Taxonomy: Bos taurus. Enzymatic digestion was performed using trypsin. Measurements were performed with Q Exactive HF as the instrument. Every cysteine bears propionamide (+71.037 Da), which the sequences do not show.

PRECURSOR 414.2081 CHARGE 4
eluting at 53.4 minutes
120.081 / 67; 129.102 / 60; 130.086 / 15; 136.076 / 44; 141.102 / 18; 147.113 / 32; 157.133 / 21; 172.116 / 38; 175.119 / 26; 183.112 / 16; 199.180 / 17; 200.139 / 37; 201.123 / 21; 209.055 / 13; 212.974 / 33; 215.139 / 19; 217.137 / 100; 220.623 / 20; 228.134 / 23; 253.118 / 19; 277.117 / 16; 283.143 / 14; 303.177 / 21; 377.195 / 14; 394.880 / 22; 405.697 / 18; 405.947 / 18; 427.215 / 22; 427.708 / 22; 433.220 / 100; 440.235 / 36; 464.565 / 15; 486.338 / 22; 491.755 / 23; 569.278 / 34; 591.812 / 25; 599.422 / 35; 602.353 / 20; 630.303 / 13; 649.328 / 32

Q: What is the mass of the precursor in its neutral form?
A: Using (m/z − 1.00728) × 4, the mass is 1652.803 Da.

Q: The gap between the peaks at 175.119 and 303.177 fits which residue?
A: The gap equals 128.058 and corresponds to glutamine (Q), which has a residue mass of 128.059.

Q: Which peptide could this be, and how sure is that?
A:
#1 NELDSLKDAVEHQR (probable, 90%)

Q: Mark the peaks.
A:
| m/z | ion |
|---|---|
| 175.119 | y1 |
| 303.177 | y2 |
| 440.235 | y3 |
| 220.623 | y3 2+ |
| 569.278 | y4 |
| 427.708 | y7 2+ |
| 491.755 | y8 2+ |
| 591.812 | y10 2+ |
| 394.880 | y10 3+ |
| 649.328 | y11 2+ |
| 433.220 | y11 3+ |